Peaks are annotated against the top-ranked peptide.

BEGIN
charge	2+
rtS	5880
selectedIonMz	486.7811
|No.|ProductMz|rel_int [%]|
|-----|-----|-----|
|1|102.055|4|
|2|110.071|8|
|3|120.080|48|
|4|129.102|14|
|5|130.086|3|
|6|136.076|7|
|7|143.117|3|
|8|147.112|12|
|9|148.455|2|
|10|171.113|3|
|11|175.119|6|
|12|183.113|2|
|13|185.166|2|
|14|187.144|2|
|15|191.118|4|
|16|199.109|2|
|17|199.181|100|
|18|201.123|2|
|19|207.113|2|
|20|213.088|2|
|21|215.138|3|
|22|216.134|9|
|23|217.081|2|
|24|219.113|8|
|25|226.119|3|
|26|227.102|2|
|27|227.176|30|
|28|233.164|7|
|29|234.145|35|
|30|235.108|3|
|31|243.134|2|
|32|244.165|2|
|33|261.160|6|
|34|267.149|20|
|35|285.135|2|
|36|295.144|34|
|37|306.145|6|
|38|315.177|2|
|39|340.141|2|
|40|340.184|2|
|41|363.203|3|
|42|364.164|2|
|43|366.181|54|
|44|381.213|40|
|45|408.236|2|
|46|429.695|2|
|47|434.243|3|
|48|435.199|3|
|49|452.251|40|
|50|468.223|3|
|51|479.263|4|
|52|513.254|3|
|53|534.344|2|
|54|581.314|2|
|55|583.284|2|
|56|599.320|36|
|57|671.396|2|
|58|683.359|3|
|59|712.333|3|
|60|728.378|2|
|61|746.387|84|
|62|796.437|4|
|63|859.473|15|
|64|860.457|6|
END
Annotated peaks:
| m/z | ion |
|---|---|
| 147.112 | y1 +K |
| 234.145 | y2 +S |
| 381.213 | y3 +F |
| 452.251 | y4 +A |
| 599.320 | y5 +F |
| 746.387 | y6 +F |
| 859.473 | y7 +L |
| 227.176 | b2 +LL |
| 129.102 | y1-H2O |
| 130.086 | y1-NH3 |
| 216.134 | y2-H2O |
| 363.203 | y3-H2O |
| 434.243 | y4-H2O |
| 581.314 | y5-H2O |
| 728.378 | y6-H2O |
| 199.181 | a2 |
| 191.118 | internal-FA-CO |
| 207.113 | internal-FS-CO |
| 219.113 | internal-FA |
| 233.164 | internal-LF-CO |
| 235.108 | internal-FS |
| 261.160 | internal-LF |
| 267.149 | internal-FF-CO |
| 295.144 | internal-FF |
| 306.145 | internal-AFS |
| 366.181 | internal-FFA |
| 479.263 | internal-LFFA |
| 513.254 | internal-FFAF |
| 120.080 | immonium F |
Shortlist:
- LLFFAFSK - 99%
Mods: none
Formula: C51H73N9O10
Calculated mass: 971.5480 Da
Intensity explained: 86%
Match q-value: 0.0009
From protein: Cationic amino acid transporter C-terminal domain-containing protein (g.32625, A0A1B6EV61)
Location: 216-223

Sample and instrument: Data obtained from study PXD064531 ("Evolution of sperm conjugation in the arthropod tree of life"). Sample details: organism: Cuerna striata; material: spermatostyles (pooled from several males); extract: SDS-PAGE gel slice, in-gel tryptic digest; fraction: gel slice 3. The digesting enzyme was trypsin. Source instrument: Orbitrap Fusion Lumos.